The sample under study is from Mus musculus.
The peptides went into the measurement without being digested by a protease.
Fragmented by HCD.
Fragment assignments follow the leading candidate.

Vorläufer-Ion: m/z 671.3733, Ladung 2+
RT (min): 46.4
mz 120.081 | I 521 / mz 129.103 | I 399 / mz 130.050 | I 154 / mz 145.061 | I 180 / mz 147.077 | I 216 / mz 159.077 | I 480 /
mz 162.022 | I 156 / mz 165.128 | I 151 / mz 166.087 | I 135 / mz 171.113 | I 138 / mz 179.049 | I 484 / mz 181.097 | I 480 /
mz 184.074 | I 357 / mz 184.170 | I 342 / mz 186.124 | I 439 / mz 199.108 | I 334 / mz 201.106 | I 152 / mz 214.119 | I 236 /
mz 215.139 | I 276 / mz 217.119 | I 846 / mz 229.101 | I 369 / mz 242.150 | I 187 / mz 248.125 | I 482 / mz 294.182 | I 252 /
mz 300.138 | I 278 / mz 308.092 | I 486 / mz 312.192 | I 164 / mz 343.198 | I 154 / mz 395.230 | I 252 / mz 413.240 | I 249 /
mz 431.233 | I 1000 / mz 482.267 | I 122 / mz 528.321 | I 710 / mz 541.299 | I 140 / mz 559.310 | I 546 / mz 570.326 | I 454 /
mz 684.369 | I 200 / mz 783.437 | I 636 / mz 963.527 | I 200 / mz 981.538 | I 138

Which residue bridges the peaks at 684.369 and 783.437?
That is a gap of 99.068, so it matches valine (V) (residue mass 99.068).

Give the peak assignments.
| m/z | ion |
|---|---|
| 147.077 | y2 |
| 186.124 | a2 |
| 214.119 | b2 |
| 248.125 | y3 |
| 294.182 | int PTL-H2O |
| 312.192 | int PTL |
| 343.198 | y4-H2O |
| 413.240 | int PTLT |
| 482.267 | b9-H2O(2+) |
| 541.299 | y6-H2O |
| 559.310 | y6 |
| 684.369 | b6 |
| 783.437 | b7 |
| 963.527 | b9-H2O |
| 981.538 | b9 |

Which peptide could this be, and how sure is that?
NVKQVDVPTLTGA (confidence 99%)